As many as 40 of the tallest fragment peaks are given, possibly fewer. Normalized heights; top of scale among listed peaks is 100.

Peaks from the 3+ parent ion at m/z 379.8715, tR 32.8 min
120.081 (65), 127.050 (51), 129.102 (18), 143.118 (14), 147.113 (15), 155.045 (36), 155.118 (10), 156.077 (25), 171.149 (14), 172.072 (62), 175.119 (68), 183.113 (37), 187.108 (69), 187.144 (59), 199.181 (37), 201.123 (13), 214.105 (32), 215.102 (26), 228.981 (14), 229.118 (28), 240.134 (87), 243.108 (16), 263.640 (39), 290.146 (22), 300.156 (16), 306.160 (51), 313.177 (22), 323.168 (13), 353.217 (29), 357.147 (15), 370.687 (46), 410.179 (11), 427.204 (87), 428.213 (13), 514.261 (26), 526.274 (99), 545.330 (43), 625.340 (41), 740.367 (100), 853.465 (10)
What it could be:
- GNIIDVVHDR (prob. 0.99)
Chemical formula: C48H80N16O16
Calculated monoisotopic mass: 1136.5938 Da
Precursor error: -1.0 ppm
Share of listed intensity explained: 54%
Cleavages seen: 7 of 9
Neutral mass: 1136.593 Da
Ion assignments: 740.367 y6, 526.274 y4, 427.204 y3, 187.108 int(DV-CO), 175.119 y1, 172.072 b2, 370.687 y6++, 625.340 y5, 263.640 y4++, 155.045 b2-NH3, 214.105 y3++, 229.118 int(ID), 215.102 int(DV), 290.146 y2, 313.177 y5++, 201.123 int(ID-CO), 410.179 y3-NH3

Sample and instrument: Sample details: organism: Metallosphaera javensis; material: whole cells; treatment: none (host monoculture). The protein sample was treated with trypsin for digestion. Which instrument and fragmentation? Orbitrap Exploris 480 and HCD.